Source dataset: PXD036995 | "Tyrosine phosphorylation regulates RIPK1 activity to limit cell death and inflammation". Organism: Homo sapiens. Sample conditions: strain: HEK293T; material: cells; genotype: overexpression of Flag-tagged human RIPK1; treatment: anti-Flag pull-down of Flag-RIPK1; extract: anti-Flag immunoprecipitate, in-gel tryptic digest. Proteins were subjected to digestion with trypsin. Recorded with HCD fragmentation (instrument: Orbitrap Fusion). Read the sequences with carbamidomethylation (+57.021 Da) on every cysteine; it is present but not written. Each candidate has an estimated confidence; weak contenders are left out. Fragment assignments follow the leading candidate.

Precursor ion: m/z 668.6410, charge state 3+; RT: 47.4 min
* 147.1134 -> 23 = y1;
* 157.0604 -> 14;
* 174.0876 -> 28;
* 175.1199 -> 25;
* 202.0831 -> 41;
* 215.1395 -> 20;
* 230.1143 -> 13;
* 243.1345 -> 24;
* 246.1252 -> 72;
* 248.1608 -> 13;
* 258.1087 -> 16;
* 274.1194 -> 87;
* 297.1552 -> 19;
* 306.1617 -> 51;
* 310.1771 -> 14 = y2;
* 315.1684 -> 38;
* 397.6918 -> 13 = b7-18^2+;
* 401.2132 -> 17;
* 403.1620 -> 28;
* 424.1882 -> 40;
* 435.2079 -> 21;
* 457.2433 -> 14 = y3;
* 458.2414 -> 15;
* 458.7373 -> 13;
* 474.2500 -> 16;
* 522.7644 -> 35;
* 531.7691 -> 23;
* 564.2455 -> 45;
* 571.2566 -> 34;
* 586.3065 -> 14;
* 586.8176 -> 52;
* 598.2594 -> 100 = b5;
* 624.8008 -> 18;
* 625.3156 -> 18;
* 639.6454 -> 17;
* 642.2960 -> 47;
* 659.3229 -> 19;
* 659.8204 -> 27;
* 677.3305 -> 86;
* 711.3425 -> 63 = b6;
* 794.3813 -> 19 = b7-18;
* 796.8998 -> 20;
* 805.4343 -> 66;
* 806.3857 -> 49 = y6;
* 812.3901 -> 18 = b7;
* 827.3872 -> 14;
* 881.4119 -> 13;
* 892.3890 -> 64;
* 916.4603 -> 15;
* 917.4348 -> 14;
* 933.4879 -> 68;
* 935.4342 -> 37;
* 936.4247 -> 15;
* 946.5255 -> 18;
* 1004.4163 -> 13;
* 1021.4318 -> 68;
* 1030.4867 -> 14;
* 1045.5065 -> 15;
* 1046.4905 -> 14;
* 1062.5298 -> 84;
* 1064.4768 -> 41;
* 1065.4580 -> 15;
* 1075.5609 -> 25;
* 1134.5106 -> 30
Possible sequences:
1. RNPDDITQEEYGEFYK - 99%
Molecular formula: C88H126N22O32
Calculated monoisotopic mass: 2002.8908 Da
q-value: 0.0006
Source protein: Heat shock protein HSP 90-beta (HSP90AB1, P08238)
Precursor neutral mass: 2002.901 Da
Termini: one end was not made by the enzyme
Order taken from the database: R1-D5, Q8-E10, Y11-E13